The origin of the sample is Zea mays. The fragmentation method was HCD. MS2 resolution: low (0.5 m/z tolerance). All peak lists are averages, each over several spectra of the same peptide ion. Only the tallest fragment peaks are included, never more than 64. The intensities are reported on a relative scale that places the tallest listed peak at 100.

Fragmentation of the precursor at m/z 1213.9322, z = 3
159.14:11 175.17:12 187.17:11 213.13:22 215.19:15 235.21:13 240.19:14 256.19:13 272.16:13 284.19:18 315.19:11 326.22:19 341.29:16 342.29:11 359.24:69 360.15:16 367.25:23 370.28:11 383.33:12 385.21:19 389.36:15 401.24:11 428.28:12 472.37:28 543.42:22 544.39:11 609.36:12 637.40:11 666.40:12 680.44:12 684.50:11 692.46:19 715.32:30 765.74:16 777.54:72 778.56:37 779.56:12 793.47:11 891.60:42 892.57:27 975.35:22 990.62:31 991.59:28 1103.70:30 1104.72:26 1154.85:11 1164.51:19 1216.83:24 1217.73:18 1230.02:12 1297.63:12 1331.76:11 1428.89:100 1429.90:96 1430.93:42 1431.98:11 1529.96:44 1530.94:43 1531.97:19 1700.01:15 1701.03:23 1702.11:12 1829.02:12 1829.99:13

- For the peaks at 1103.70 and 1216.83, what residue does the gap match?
  The interval measures 113.13 and matches leucine or isoleucine (L/I), residue mass 113.08.

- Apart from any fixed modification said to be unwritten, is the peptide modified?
  No modification to report.

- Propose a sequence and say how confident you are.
  GTVGMTYTQEDMPWTIEGITPDIIVNPHAIPSR
Conf.: very high, 99%

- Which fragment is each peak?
  y1+ (175.17); b3-H2O+ (240.19); y5++ (272.16); b4+ (315.19); y3-H2O+ (341.29); y3+ (359.24); y3+ isotope (360.15); y7++ (389.36); b5-H2O+ (428.28); y4+ (472.37); y5+ (543.42); y5+ isotope (544.39); y12++ (666.40); y6+ (680.44); b7-H2O+ (692.46); y13++ (715.32); y14++ (765.74); y7+ (777.54); y7+ isotope (778.56); b8-H2O+ (793.47); y8+ (891.60); y8+ isotope (892.57); y9+ (990.62); y10+ (1103.70); y10+ isotope (1104.72); y21-H2O++ or b21++ (1154.85); y11+ (1216.83); y11+ isotope (1217.73); b12-NH3+ (1297.63); y12+ (1331.76); y13+ (1428.89); y13+ isotope (1429.90); y14+ (1529.96); y14+ isotope (1530.94); y16+ (1700.01); y17+ (1829.02); y17+ isotope (1829.99)

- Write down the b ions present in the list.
  b4.

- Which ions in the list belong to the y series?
  y1, y3, y4, y5, y6, y7, y8, y9, y10, y11, y12, y13, y14, y16 and y17.

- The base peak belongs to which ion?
  At m/z 1428.89 the ion is y13+, which denotes the last 13 residues (PDIIVNPHAIPSR), charge 1+.

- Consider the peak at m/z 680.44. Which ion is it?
  m/z 680.44 represents y6+, namely the last 6 residues (HAIPSR), charge 1+.